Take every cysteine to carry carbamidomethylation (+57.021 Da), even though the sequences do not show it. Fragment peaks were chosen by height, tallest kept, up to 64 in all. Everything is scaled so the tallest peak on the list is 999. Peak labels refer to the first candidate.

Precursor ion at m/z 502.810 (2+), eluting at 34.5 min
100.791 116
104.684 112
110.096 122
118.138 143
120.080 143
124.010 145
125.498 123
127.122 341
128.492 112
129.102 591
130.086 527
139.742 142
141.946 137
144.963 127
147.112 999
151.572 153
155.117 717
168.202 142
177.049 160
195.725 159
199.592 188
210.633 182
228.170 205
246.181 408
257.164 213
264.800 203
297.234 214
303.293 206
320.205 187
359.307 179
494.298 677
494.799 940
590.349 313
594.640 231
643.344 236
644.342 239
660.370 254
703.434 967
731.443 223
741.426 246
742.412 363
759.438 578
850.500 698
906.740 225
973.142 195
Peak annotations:
ion	m/z
immonium F	120.080
a1	127.122
y1-H2O	129.102
y1-NH3	130.086
y1	147.112
b1	155.117
y2-H2O	228.170
y2	246.181
precursor-NH3++	494.298
y6	590.349
b6-NH3	643.344
b6	660.370
y7	703.434
a7	731.443
b7-H2O	741.426
b7-NH3	742.412
b7	759.438
y8	850.500
Putative peptide: [Delta:H(2)C(2)]-KFITSGVVK
Confidence: very likely
Competing matches: -
Theoretical neutral mass: 1003.6066 Da | Cleavages seen: 6 of 8 | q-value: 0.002 | Source protein: Large ribosomal subunit protein bL9 (rplI, A5FE75) | Position in protein: 111-119 | Neutral mass: 1003.605 Da | Order taken from the database: T4-G6

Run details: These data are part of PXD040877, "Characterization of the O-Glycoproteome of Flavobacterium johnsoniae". The sample was taken from Flavobacterium johnsoniae UW101. Recorded for this sample: strain: UW101; extract: SDS-PAGE gel bands, trypsin digest. Cleavage enzyme: trypsin. Tandem mass spectra were obtained on Orbitrap Fusion Lumos.